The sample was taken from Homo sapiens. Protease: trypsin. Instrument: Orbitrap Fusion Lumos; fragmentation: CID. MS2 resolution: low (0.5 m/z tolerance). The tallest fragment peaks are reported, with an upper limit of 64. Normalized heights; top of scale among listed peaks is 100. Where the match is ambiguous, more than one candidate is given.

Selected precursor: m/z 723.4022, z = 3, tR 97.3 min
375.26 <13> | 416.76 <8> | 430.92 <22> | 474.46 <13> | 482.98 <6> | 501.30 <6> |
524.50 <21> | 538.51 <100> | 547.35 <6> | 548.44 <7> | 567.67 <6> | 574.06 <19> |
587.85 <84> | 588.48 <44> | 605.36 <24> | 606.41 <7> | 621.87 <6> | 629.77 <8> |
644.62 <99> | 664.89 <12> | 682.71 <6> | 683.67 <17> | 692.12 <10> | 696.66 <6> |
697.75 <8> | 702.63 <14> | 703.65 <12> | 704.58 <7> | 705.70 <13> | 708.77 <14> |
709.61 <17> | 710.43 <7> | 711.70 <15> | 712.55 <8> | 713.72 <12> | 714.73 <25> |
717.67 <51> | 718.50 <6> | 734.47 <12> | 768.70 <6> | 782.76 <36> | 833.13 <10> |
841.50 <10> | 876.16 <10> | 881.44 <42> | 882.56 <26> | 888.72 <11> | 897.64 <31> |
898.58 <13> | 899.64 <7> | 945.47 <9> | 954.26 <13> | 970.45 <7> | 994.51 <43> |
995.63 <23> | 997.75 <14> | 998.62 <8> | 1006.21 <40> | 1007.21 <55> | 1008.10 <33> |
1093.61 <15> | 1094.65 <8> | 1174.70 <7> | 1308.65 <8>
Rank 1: [TMT6plex]-K[TMT6plex]SGESQVLFETEISR
ID confidence: very strong, 99%
Chemical formula: C89[13C]8H160N22[15N]2O31; Calculated mass: 2167.1890 Da; Precursor error: -2.0 ppm; Intensity explained: 57%; Bond coverage: 11 of 14; Source protein: Heat shock 70 kDa protein 13 (HSPA13, P48723); Location: 353-367; Protein's organism: Homo sapiens; Observed mass: 2167.185 Da
Peak annotations: 538.51 = b_6++; 644.62 = b_8++; 587.85 = b_7++; 717.67 = parent-H2O+++; 994.51 = y_8+; 881.44 = y_7+; 782.76 = b_10++; 897.64 = b_12++; 882.56 = y_7+ isotope; 605.36 = y_5+; 995.63 = y_8+ isotope; 430.92 = b_4++; 1093.61 = y_9+; 997.75 = b_14++; 474.46 = b_5++; 954.26 = b_13++; 375.26 = y_3+; 734.47 = y_6+; 888.72 = b_12-H2O++; 833.13 = b_11++; 1094.65 = y_9+ isotope; 1308.65 = y_11+; 606.41 = y_5+ isotope; 1174.70 = b_7+; 547.35 = y_9++